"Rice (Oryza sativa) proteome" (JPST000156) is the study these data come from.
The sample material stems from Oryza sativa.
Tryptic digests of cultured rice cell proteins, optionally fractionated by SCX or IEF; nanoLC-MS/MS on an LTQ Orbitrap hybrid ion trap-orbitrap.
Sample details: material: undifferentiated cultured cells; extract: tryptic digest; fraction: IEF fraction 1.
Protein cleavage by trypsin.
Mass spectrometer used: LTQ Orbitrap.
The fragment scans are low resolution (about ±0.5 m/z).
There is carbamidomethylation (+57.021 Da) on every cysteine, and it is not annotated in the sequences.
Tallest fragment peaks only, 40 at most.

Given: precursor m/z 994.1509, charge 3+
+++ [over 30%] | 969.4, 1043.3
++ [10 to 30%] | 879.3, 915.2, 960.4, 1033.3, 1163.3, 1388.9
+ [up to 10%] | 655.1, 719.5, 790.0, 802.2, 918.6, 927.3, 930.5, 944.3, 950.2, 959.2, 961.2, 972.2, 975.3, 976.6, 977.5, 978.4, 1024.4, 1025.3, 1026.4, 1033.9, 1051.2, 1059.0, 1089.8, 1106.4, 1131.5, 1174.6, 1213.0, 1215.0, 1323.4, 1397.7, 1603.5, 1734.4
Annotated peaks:
879.3  y(8)
978.4  y(9)
1106.4  y(10)
1397.7  y(12)
969.4  y(18)²⁺
1033.3  y(19)²⁺
1163.3  y(21)²⁺
1213.0  y(22)²⁺
655.1  b(6)
802.2  b(7)
915.2  b(8)
1043.3  b(9)
1131.5  b(20)²⁺
1388.9  b(25)²⁺
1024.4  y(19)-H2O²⁺
960.4  y(9)-H2O or y(18)-H2O²⁺
Hits:
- LELAEVFLQPGTGEVQYQVCSPEAMGK: fairly high, 90%
Modifications: only the fixed ones | Calculated monoisotopic mass: 2979.4358 Da | Mass error: -1.7 ppm | Explained intensity: 76%